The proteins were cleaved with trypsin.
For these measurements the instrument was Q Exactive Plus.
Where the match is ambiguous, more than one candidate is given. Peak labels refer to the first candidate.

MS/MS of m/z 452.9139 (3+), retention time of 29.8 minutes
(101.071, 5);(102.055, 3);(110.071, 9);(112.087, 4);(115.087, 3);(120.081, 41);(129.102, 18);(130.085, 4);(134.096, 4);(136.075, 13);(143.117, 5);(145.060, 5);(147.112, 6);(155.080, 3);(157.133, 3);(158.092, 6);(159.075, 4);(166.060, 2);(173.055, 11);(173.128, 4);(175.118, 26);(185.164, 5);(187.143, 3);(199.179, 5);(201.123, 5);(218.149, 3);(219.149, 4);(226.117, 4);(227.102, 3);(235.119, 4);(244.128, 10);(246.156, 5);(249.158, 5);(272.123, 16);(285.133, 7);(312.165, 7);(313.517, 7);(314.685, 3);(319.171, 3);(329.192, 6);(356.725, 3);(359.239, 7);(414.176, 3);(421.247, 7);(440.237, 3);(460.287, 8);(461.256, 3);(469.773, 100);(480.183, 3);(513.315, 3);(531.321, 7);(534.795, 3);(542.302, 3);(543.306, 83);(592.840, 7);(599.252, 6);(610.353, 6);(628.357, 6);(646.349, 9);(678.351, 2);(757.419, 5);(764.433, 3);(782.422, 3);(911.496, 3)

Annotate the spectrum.
- y1+, 175.118
- y3+, 329.192
- y5+, 542.302
- y6++, 356.725
- y7++, 421.247
- y8++, 469.773
- y9++, 543.306
- y10++, 592.840
- b2+, 173.055
- b3+, 272.123
- y1-NH3+, 158.092
- y3-NH3+, 312.165
- y8-NH3++, 461.256
- y9-NH3++, 534.795
- a2+, 145.060
- a3+, 244.128
- int(PG), 155.080
- int(PE), 227.102
- int(PEK(me3)VN), 610.353
- Imm-E, 102.055
- Imm-R-NH3, 112.087
- Imm-F, 120.081

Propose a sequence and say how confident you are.
DGVFPEK(me3)VNPGR [90%]

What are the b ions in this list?
b2 and b3.

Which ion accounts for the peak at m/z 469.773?
Ion y8++ is the peak at m/z 469.773: the last 8 residues (PEKVNPGR), charge 2+.

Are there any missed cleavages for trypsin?
The peptide contains none.